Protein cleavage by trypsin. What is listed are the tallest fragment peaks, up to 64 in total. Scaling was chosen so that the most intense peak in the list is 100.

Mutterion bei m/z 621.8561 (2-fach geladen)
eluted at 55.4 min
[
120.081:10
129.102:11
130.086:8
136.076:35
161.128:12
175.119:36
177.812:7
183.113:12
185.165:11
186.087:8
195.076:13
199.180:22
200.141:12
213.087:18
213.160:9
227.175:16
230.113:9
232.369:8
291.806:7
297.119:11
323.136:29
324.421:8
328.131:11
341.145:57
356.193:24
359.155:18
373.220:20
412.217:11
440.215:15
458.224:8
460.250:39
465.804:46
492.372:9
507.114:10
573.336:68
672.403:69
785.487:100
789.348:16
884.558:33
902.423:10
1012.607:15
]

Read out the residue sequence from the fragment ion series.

The uncharged mass of the precursor at m/z 621.8561 (2+) is 1241.698 Da.

From the C-terminus, the y series, with water plus one proton (19.018) as its origin:
y1 175.119: +156.101 = R
y3 373.220: +198.101 = a gap, perhaps P + T
y4 460.250: +87.030 = S
y5 573.336: +113.086 = L/I
y6 672.403: +99.067 = V
y7 785.487: +113.084 = L/I
y8 884.558: +99.071 = V
y9 1012.607: +128.049 = Q
From the end of the y ladder to the whole peptide (MH+): 230.10 = a gap, perhaps E + T, or M + V

The b series goes from the N-terminus, and its starting value is a proton (1.007):
b? 359.155: +358.148 = an unread stretch
b? 458.224: +99.069 = V

What the steps support is [230.10 Da]QVLVLS[198.101 Da]R; they leave the rest open. L is written for L/I.

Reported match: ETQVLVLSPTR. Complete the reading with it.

230.10: ET, 230.090 by calculation
198.101: PT, 198.100 by calculation
Whole peptide: calculated 1241.698 Da, measured 1241.698.

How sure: 99%
Ions assigned: 785.49 -> y7 | 672.40 -> y6 | 573.34 -> y5 | 341.15 -> b3-H2O | 460.25 -> y4 | 175.12 -> y1 | 884.56 -> y8 | 356.19 -> y3-NH3 | 373.22 -> y3 | 213.09 -> b2-H2O | 359.16 -> b3 | 440.22 -> b4-H2O | 1012.61 -> y9 | 185.17 -> internal VL-CO | 230.11 -> internal TQ | 213.16 -> internal VL | 458.22 -> b4